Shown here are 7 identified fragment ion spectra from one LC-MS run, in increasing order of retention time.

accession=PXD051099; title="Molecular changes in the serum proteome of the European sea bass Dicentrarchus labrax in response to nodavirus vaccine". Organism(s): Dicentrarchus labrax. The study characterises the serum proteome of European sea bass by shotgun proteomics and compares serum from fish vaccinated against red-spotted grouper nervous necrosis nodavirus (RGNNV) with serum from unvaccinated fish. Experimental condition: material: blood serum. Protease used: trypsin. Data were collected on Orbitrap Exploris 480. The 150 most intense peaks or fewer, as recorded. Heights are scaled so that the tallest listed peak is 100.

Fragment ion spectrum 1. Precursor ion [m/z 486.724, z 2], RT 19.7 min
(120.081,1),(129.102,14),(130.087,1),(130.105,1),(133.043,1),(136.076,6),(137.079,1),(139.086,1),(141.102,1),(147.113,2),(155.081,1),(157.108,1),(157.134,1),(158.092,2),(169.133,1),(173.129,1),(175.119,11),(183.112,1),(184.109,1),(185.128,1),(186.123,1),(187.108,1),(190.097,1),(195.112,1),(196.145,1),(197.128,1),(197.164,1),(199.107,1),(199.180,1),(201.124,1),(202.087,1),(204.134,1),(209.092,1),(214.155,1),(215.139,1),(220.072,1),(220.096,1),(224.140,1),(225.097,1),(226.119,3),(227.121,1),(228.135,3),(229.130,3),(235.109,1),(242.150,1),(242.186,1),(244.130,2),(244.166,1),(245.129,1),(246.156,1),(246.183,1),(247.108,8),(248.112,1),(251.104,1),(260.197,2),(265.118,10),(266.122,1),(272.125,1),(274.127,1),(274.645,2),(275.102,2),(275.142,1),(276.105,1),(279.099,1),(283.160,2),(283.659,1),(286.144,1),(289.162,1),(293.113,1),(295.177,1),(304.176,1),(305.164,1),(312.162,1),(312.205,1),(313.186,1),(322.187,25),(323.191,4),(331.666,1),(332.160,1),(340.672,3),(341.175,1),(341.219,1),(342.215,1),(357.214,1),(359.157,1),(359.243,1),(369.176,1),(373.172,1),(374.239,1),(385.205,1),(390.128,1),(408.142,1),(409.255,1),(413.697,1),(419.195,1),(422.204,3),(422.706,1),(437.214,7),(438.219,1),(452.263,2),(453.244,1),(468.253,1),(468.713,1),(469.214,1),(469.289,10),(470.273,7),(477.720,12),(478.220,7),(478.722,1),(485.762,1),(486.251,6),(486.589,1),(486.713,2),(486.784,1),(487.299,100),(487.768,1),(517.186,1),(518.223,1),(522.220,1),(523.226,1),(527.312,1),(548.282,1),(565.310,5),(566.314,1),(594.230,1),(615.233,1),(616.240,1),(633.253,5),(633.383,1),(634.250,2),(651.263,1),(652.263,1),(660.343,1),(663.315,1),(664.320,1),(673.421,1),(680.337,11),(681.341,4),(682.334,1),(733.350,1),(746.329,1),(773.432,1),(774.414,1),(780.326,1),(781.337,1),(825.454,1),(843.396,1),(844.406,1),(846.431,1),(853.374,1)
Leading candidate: EYDKDFR
Estimated confidence: 0.99
Elemental formula: C43H61N11O15
Protein: ferroxidase (f5, A0A8C4P120)
Residues: 66-72
Organism: Dicentrarchus labrax
Assignments: 120.081 immonium F; 136.076 immonium Y; 137.079 immonium Y 13C; 157.108 y1-H2O; 158.092 y1-NH3; 175.119 y1; 244.130 int DK; 251.104 int YD-CO; 265.118 a2; 266.122 a2 13C; 274.645 y4-NH3++; 275.102 b2-H2O; 276.105 b2-H2O 13C; 279.099 int YD; 283.160 y4++; 283.659 y4++ 13C; 293.113 b2; 304.176 y2-H2O; 305.164 y2-NH3; 322.187 y2; 323.191 y2 13C; 331.666 y5-H2O++; 332.160 y5-NH3++; 340.672 y5++; 341.175 y5++ 13C; 359.157 int DKD; 390.128 b3-H2O; 408.142 b3; 422.204 y6++; 422.706 y6++ 13C; 437.214 y3; 438.219 y3 13C; 477.720 precursor-H2O++; 478.220 precursor-H2O++ 13C; 478.722 precursor-H2O++ 13C2; 518.223 b4-H2O; 522.220 int YDKD; 523.226 int YDKD 13C; 548.282 y4-NH3; 565.310 y4; 566.314 y4 13C; 633.253 b5-H2O; 634.250 b5-H2O 13C; 651.263 b5; 652.263 b5 13C; 663.315 y5-NH3; 664.320 y5-NH3 13C; 680.337 y5; 681.341 y5 13C; 780.326 b6-H2O; 843.396 y6; 844.406 y6 13C

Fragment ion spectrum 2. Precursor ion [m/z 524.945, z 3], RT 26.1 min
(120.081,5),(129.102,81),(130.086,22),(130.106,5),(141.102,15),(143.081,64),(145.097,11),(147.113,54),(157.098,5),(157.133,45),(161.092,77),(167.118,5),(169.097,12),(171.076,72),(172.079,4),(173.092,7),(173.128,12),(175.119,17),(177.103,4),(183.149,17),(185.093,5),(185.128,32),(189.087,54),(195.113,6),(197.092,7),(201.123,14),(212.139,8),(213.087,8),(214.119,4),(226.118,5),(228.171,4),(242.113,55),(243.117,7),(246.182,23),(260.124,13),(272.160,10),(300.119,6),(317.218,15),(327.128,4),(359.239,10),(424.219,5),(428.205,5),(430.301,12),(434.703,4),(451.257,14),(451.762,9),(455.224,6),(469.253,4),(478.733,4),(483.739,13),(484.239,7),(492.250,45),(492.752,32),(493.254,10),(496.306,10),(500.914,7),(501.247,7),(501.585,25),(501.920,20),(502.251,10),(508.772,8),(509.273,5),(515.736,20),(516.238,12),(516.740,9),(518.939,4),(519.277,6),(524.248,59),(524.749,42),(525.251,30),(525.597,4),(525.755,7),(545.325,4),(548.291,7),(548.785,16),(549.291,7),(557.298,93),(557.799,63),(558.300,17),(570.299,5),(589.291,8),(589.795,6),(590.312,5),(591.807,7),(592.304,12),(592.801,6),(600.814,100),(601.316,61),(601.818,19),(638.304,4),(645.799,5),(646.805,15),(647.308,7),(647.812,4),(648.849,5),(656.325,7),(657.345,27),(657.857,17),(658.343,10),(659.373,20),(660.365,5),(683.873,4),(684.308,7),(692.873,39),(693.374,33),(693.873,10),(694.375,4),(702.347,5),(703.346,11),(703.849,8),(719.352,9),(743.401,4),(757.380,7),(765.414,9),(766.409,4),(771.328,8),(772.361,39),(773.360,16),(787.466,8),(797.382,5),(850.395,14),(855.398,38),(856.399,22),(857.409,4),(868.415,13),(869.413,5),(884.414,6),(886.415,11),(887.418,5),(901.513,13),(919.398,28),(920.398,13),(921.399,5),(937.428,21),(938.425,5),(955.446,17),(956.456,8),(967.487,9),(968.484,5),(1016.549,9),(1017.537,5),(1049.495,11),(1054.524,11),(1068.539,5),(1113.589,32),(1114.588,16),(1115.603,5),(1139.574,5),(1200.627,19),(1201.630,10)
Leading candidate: STAISPDNKNDIAVK
Estimated confidence: 0.99
Elemental formula: C66H113N19O25
Protein: EGF-like domain-containing protein (LOC127374539, A0A8C4H5Z3)
Residues: 301-315
Organism: Dicentrarchus labrax
Assignments: 129.102 y1-H2O; 130.086 y1-NH3; 130.106 y1-H2O 13C; 145.097 int TA-CO; 147.113 y1; 157.098 int SP-CO; 157.133 int AI-CO; 161.092 a2; 171.076 b2-H2O; 172.079 b2-H2O 13C; 173.092 int TA; 173.128 int IS-CO; 185.093 int SP; 185.128 int AI; 189.087 b2; 201.123 int IS; 213.087 int PD; 228.171 y2-H2O; 242.113 b3-H2O; 243.117 b3-H2O 13C; 246.182 y2; 260.124 b3; 272.160 int AIS; 300.119 int SPD; 317.218 y3; 327.128 int PDN; 430.301 y4; 451.257 y8++; 451.762 y8++ 13C; 455.224 int PDNK; 508.772 y9++; 509.273 y9++ 13C; 518.939 precursor-H2O+++; 519.277 precursor-NH3+++; 545.325 y5; 548.291 y10-H2O++; 548.785 y10-NH3++; 549.291 y10-NH3++ 13C; 557.298 b6; 558.300 b6 13C; 591.807 y11-H2O++; 592.304 y11-NH3++; 592.801 y11-NH3++ 13C; 600.814 y11++; 601.316 y11++ 13C; 601.818 y11++ 13C2; 648.849 y12-NH3++; 657.345 y12++; 659.373 y6; 683.873 y13-H2O++; 692.873 y13++; 693.374 y13++ 13C; 693.873 y13++ 13C2; 694.375 y13++ 13C3; 743.401 y14++; 787.466 y7; 901.513 y8; 1016.549 y9; 1113.589 y10; 1114.588 y10 13C; 1200.627 y11; 1201.630 y11 13C
Probable second peptide in the scan: APIDKYETC[+57.0215]HLAR (3+, m/z 525.26): 169.097 b2; 175.119 y1; 359.239 y3; 656.325 y5; 757.380 y6; 886.415 y7

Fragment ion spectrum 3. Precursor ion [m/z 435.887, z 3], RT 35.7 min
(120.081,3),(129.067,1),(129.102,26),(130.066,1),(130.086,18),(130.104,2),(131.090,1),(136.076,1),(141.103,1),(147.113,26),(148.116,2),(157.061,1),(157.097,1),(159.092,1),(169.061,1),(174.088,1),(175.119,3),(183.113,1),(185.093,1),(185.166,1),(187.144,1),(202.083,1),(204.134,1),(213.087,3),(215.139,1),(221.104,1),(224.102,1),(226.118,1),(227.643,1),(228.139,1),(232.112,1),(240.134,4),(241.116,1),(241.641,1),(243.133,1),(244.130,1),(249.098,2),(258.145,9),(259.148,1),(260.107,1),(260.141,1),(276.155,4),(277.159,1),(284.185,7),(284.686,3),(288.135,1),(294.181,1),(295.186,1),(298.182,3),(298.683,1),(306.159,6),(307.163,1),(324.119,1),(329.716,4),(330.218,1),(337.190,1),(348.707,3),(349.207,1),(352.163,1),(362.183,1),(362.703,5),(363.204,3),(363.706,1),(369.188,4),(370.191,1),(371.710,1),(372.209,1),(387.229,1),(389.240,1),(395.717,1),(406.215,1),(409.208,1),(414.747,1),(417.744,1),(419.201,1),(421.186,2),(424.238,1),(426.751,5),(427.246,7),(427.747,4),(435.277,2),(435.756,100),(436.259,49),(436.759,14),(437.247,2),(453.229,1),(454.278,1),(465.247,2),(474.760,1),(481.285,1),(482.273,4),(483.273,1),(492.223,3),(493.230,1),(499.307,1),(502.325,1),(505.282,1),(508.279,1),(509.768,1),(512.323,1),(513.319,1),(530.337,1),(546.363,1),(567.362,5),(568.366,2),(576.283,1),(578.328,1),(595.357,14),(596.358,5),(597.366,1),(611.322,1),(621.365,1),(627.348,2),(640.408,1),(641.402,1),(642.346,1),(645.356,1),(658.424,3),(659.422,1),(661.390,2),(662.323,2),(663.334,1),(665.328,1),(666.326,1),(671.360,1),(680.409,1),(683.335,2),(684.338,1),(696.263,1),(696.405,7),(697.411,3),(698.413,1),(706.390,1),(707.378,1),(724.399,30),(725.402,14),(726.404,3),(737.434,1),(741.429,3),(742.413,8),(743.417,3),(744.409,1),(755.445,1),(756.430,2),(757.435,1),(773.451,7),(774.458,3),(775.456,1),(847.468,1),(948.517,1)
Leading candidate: EGTLDKGLADMR
Estimated confidence: 0.90
Elemental formula: C53H92N16O20S
Protein: ferroxidase (f5, A0A8C4P120)
Residues: 1520-1531
Organism: Dicentrarchus labrax
Assignments: 169.061 b2-H2O; 175.119 y1; 306.159 y2; 307.163 y2 13C; 395.717 y7++; 421.186 y3; 453.229 y8++; 492.223 y4; 493.230 y4 13C; 509.768 y9++; 662.323 y6; 683.335 b7-H2O; 684.338 b7-H2O 13C
Probable second peptide in the scan: NSGVTWDTLKGK (3+, m/z 435.90): 147.113 y1; 202.083 b2; 204.134 y2; 546.363 y5; 661.390 y6; 847.468 y7; 948.517 y8

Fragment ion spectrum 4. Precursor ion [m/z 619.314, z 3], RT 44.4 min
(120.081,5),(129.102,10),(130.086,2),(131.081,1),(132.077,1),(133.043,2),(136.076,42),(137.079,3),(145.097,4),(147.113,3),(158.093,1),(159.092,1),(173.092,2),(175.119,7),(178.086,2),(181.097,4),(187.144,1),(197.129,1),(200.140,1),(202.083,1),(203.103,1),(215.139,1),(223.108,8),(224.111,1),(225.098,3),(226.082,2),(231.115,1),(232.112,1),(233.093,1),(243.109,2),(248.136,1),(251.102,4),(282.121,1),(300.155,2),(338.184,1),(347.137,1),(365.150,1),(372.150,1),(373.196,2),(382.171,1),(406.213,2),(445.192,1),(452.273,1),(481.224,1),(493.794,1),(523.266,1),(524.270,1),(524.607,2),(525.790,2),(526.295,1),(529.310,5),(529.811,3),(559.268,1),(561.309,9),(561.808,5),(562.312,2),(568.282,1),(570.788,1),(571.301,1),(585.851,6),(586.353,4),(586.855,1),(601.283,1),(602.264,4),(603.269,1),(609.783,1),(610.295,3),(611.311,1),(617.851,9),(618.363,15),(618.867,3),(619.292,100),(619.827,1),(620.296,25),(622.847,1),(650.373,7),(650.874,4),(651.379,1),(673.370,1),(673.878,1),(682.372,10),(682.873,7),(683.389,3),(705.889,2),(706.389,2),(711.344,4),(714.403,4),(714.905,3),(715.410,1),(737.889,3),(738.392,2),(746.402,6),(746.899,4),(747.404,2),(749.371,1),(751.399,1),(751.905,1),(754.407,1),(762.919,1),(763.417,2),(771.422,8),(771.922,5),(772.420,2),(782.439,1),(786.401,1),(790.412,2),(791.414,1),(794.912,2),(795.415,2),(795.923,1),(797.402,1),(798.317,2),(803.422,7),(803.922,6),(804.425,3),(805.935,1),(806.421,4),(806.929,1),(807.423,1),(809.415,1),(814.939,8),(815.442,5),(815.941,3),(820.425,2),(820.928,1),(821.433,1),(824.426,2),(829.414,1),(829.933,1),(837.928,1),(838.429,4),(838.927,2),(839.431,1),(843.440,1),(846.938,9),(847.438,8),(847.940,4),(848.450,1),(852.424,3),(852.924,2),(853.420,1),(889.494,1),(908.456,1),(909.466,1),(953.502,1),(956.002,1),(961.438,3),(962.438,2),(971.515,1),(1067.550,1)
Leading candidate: YSNQEIAM[+15.9949]STVTALRR
Estimated confidence: 0.99
Elemental formula: C77H130N24O27S
Assignments: 136.076 immonium Y; 137.079 immonium Y 13C; 145.097 int TA-CO; 158.093 y1-NH3; 173.092 int TA; 175.119 y1; 202.083 int SN; 223.108 a2; 224.111 a2 13C; 233.093 b2-H2O; 243.109 int NQ; 251.102 b2; 347.137 b3-H2O; 365.150 b3; 372.150 int NQE; 452.273 y8++; 493.794 y9-CH4SO++; 525.790 y9++; 526.295 y9++ 13C; 529.310 y10-CH4SO++; 529.811 y10-CH4SO++ 13C; 561.309 y10++; 561.808 y10++ 13C; 562.312 y10++ 13C2; 650.373 y12-CH4SO++; 650.874 y12-CH4SO++ 13C; 651.379 y12-CH4SO++ 13C2; 673.370 y12-H2O++; 673.878 y12-H2O++ 13C; 682.372 y12++; 682.873 y12++ 13C; 714.403 y13-CH4SO++; 714.905 y13-CH4SO++ 13C; 715.410 y13-CH4SO++ 13C2; 737.889 y13-NH3++; 738.392 y13-NH3++ 13C; 746.402 y13++; 746.899 y13++ 13C; 747.404 y13++ 13C2; 771.422 y14-CH4SO++; 771.922 y14-CH4SO++ 13C; 772.420 y14-CH4SO++ 13C2; 794.912 y14-NH3++; 795.415 y14-NH3++ 13C; 795.923 y14-NH3++ 13C2; 803.422 y14++; 803.922 y14++ 13C; 804.425 y14++ 13C2; 814.939 y15-CH4SO++; 815.442 y15-CH4SO++ 13C; 815.941 y15-CH4SO++ 13C2; 837.928 y15-H2O++; 838.429 y15-NH3++; 838.927 y15-NH3++ 13C; 839.431 y15-NH3++ 13C2; 846.938 y15++; 847.438 y15++ 13C; 847.940 y15++ 13C2

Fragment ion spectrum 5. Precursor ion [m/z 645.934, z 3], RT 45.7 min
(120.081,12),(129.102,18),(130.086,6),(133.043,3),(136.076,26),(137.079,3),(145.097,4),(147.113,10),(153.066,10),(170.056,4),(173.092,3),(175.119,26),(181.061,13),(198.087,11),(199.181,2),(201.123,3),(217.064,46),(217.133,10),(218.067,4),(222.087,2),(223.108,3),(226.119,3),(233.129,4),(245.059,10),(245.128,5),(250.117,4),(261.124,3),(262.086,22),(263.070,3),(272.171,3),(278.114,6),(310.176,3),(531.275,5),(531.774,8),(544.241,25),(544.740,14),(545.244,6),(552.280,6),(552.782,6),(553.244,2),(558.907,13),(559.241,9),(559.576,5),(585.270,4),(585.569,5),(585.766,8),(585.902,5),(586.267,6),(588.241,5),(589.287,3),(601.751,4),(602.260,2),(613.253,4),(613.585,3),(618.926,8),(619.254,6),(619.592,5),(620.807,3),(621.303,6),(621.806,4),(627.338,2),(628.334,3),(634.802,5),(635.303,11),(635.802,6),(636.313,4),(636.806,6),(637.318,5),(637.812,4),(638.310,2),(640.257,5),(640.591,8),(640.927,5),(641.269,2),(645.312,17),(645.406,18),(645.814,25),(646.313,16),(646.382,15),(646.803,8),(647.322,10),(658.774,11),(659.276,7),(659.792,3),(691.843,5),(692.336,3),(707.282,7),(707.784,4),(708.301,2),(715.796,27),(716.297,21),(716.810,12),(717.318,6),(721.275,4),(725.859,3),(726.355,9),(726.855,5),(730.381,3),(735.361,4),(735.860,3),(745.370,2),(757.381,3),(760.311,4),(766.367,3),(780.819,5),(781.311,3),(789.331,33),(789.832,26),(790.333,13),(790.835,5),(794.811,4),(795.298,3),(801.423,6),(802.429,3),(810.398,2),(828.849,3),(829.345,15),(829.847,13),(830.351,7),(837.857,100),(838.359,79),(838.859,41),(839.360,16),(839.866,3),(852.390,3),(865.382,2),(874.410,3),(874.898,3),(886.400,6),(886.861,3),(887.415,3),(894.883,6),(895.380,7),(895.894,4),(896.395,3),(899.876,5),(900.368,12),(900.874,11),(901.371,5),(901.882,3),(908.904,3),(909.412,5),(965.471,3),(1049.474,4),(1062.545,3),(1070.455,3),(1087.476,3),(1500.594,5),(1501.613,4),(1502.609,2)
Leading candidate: M[+15.9949]NPFNNDYFNGRC[+57.0215]DR
Estimated confidence: 0.99
Elemental formula: C80H114N26O27S2
Protein: Complement component C9 (A0A8C4F532)
Residues: 226-240
Organism: Dicentrarchus labrax
Assignments: 120.081 immonium F; 133.043 immonium C(cam); 136.076 immonium Y; 137.079 immonium Y 13C; 175.119 y1; 198.087 b2-CH4SO; 217.133 int PF-CO; 245.059 b2-NH3; 245.128 int PF; 262.086 b2; 544.241 y8++; 544.740 y8++ 13C; 545.244 y8++ 13C2; 558.907 y13+++; 559.241 y13+++ 13C; 559.576 y13+++ 13C2; 588.241 int PFNND; 601.751 y9++; 640.257 precursor-NH3+++; 640.591 precursor-NH3+++ 13C; 640.927 precursor-NH3+++ 13C2; 658.774 y10++; 659.276 y10++ 13C; 707.282 y11-NH3++; 707.784 y11-NH3++ 13C; 715.796 y11++; 716.297 y11++ 13C; 760.311 y6-NH3; 780.819 y12-NH3++; 789.331 y12++; 789.832 y12++ 13C; 790.333 y12++ 13C2; 790.835 y12++ 13C3; 828.849 y13-H2O++; 829.345 y13-NH3++; 829.847 y13-NH3++ 13C; 830.351 y13-NH3++ 13C2; 837.857 y13++; 838.359 y13++ 13C; 838.859 y13++ 13C2; 839.360 y13++ 13C3; 894.883 y14++; 895.380 y14++ 13C; 1070.455 y8-NH3; 1087.476 y8

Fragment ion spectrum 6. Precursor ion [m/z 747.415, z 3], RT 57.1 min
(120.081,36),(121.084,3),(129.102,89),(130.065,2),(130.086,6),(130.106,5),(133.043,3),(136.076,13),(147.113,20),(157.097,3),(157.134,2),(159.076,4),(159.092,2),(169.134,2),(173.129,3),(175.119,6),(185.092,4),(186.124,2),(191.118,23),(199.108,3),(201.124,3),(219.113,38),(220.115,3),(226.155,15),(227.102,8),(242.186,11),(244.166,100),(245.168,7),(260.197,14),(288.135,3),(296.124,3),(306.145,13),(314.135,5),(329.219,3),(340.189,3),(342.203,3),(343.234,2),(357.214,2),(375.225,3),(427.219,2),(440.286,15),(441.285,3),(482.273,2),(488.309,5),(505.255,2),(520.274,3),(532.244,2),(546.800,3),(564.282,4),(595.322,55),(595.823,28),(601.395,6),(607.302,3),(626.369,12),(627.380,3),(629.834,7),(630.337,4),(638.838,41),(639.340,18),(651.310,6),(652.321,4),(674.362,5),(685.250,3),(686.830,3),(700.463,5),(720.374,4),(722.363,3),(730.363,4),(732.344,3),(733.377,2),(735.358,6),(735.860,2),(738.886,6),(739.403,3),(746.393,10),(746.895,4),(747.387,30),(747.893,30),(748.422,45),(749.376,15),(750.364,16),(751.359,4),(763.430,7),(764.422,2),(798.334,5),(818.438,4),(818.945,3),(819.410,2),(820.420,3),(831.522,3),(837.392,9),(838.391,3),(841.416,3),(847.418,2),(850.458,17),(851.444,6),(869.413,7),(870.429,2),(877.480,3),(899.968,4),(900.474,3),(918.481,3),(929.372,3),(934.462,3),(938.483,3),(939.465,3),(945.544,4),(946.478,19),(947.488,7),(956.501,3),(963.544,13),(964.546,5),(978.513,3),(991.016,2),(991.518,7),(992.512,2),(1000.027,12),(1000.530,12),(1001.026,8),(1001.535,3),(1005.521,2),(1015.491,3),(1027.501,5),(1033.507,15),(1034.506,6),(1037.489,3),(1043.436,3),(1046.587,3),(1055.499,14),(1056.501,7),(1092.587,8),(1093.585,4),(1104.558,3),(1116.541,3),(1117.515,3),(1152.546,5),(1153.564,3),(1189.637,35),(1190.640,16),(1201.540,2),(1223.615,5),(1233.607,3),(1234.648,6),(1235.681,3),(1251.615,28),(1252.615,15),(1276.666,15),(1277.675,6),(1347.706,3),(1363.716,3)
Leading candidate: LKSLYSGKESTTNMVILDIK
Estimated confidence: 0.90
Elemental formula: C99H170N24O32S
Protein: Alpha-2-macroglobulin (LOC127362165, A0A8P4G730)
Residues: 1354-1373
Organism: Dicentrarchus labrax
Assignments: 129.102 y1-H2O; 130.086 y1-NH3; 130.106 y1-H2O 13C; 136.076 immonium Y; 147.113 y1; 242.186 b2; 260.197 y2; 329.219 b3; 357.214 y3-H2O; 375.225 y3; 488.309 y4; 601.395 y5; 700.463 y6; 818.438 y15++; 818.945 y15++ 13C; 820.420 b15++; 899.968 y16++; 900.474 y16++ 13C; 945.544 y8; 956.501 y17++; 991.016 b18++; 991.518 y18-NH3++; 1000.027 y18++; 1000.530 y18++ 13C; 1001.026 y18++ 13C2; 1001.535 y18++ 13C3; 1046.587 y9; 1363.716 y12

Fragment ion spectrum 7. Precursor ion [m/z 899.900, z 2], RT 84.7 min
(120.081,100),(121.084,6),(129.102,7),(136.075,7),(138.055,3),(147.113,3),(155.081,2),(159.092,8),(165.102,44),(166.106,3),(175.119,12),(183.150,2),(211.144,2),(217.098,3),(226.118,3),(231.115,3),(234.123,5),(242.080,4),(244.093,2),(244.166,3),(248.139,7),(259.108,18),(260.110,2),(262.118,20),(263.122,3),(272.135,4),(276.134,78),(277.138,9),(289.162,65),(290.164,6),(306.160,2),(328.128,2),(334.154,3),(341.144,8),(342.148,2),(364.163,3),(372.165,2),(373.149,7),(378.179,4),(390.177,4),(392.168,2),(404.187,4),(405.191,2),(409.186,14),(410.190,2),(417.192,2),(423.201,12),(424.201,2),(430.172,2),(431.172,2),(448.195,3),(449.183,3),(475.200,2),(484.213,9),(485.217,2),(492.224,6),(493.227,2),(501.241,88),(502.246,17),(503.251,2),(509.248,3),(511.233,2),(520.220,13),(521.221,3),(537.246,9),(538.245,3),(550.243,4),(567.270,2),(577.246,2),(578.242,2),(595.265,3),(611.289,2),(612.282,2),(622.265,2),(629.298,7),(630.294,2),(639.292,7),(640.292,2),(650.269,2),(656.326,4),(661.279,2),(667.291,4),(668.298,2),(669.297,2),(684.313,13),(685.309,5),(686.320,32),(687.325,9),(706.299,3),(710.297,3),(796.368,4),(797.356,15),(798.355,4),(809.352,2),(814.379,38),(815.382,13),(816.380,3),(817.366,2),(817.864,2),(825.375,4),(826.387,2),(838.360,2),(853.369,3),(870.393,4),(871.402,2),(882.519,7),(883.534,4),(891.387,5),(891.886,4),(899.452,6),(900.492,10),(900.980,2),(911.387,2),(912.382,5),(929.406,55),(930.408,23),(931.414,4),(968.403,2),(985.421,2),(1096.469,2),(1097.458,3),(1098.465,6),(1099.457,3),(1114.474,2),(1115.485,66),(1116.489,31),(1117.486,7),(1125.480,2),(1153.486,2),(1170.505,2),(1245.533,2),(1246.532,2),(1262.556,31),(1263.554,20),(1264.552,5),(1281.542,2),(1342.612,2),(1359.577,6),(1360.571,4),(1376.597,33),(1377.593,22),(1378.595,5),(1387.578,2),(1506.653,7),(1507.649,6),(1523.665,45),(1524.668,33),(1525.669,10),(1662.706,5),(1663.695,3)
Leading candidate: FQFNFWDQGQPDNR
Estimated confidence: 0.99
Elemental formula: C82H107N23O24
Protein: C-type lectin domain-containing protein (LOC127363565, A0A8P4GFC2)
Residues: 126-139
Organism: Dicentrarchus labrax
Assignments: 120.081 immonium F; 121.084 immonium F 13C; 159.092 immonium W; 175.119 y1; 226.118 int QP; 234.123 int FN-CO; 244.093 int DQ; 248.139 a2; 259.108 b2-NH3; 260.110 b2-NH3 13C; 262.118 int FN; 263.122 int FN 13C; 272.135 y2-NH3; 276.134 b2; 277.138 b2 13C; 289.162 y2; 290.164 y2 13C; 306.160 int FW-CO; 334.154 int FW; 341.144 int QPD; 342.148 int QPD 13C; 390.177 int QFN; 404.187 y3; 405.191 y3 13C; 409.186 int FNF; 410.190 int FNF 13C; 423.201 b3; 424.201 b3 13C; 430.172 int WDQ; 448.195 int NFW; 449.183 int FWD; 484.213 y4-NH3; 485.217 y4-NH3 13C; 501.241 y4; 502.246 y4 13C; 503.251 y4 13C2; 509.248 a4; 520.220 b4-NH3; 521.221 b4-NH3 13C; 537.246 b4; 538.245 b4 13C; 595.265 int FNFW; 611.289 y5-H2O; 629.298 y5; 667.291 b5-NH3; 668.298 b5-NH3 13C; 669.297 y6-NH3; 684.313 b5; 686.320 y6; 687.325 y6 13C; 796.368 y7-H2O; 797.356 y7-NH3; 798.355 y7-NH3 13C; 814.379 y7; 815.382 y7 13C; 816.380 y7 13C2; 817.366 y13-H2O++; 817.864 y13-H2O++ 13C; 853.369 b6-NH3; 870.393 b6; 871.402 b6 13C; 891.387 precursor-NH3++; 891.886 precursor-NH3++ 13C; 911.387 y8-H2O; 912.382 y8-NH3; 929.406 y8; 930.408 y8 13C; 931.414 y8 13C2; 985.421 b7; 1098.465 y9-NH3; 1115.485 y9; 1116.489 y9 13C; 1117.486 y9 13C2; 1170.505 b9; 1245.533 y10-NH3; 1246.532 y10-NH3 13C; 1262.556 y10; 1263.554 y10 13C; 1264.552 y10 13C2; 1281.542 b10-NH3; 1359.577 y11-NH3; 1360.571 y11-NH3 13C; 1376.597 y11; 1377.593 y11 13C; 1378.595 y11 13C2; 1523.665 y12; 1524.668 y12 13C; 1525.669 y12 13C2